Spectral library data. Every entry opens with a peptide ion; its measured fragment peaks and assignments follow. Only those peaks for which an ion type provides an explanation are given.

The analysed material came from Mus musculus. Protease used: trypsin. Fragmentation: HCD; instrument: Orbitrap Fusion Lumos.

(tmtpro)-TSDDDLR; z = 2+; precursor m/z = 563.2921
<pre>
- m/z:158.092 | rel:5 | ann:y(1)-NH3
- m/z:175.119 | rel:23 | ann:y(1)
- m/z:271.177 | rel:6 | ann:y(2)-NH3
- m/z:288.203 | rel:100 | ann:y(2)
- m/z:305.216 | rel:9 | ann:intact tag
- m/z:403.231 | rel:12 | ann:y(3)
- m/z:406.263 | rel:3 | ann:b(1)
- m/z:518.258 | rel:11 | ann:y(4)
- m/z:608.321 | rel:5 | ann:b(3)
- m/z:723.347 | rel:7 | ann:b(4)
- m/z:838.376 | rel:31 | ann:b(5)
</pre>
Match confidence: firm, 98%